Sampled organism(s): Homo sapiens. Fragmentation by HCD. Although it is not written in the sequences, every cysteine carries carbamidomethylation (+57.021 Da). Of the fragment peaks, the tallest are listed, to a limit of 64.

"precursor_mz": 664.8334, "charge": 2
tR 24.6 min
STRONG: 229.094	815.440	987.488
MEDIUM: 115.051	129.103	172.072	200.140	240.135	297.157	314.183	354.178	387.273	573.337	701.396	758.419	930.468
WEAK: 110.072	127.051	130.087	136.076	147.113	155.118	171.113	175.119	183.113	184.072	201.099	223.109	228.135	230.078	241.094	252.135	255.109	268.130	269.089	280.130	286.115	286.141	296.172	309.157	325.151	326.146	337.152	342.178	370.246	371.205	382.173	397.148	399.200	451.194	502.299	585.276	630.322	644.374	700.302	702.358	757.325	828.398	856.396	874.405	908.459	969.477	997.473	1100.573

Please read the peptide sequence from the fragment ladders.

With a charge of 2+, the precursor at m/z 664.8334 amounts to 1327.652 Da as a neutral molecule.

The y-ion series, read from the C-terminus, with a start of 19.018 (water plus a proton):
y(n) 387.273: +368.255 = residues left unassigned
y(n) 502.299: +115.026 = D
y(n) 573.337: +71.038 = A
y(n) 644.374: +71.037 = A
y(n) 701.396: +57.022 = G
y(n) 758.419: +57.023 = G
y(n) 815.440: +57.021 = G
y(n) 930.468: +115.028 = D
y(n) 987.488: +57.020 = G
y(n) 1100.573: +113.085 = L/I
From the last y ion to the intact peptide (MH+): 228.09 = a gap that could be M + P, or N + N

Series: b; read from: N-terminus; start: a proton (1.007):
b(n) 115.051: +114.044 = possibly N, or G + G
b(n) 229.094: +114.043 = N
b(n) 342.178: +113.084 = L/I
b(n) 399.200: +57.022 = G

These singly charged ions give only part of the sequence: <gap 114.044>NLGDGGGAAD<gap 368.255>. Mass does not tell L from I, so L stands for either.

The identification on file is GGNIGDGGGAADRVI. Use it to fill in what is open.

114.044: GG, 114.043 by calculation
368.255: RVI, 368.254 by calculation
Whole peptide: calculated 1327.648 Da, measured 1327.652.

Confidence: high, 99%
Ions assigned: 987.488 = y11, 229.094 = b3, 815.440 = y9, 387.273 = y3, 115.051 = b2, 314.183 = a4, 930.468 = y10, 758.419 = y8, 200.140 = int. NI-CO, 701.396 = y7, 573.337 = y5, 172.072 = int. GN, 644.374 = y6, 201.099 = a3, 382.173 = b5-NH3, 342.178 = b4, 502.299 = y4, 969.477 = y11-H2O, 1100.573 = y12, 228.135 = int. NI, 371.205 = a5, 325.151 = b4-NH3, 230.078 = int. GDG, 370.246 = y3-NH3, 399.200 = b5, 286.141 = int. IGD, 171.113 = int. IG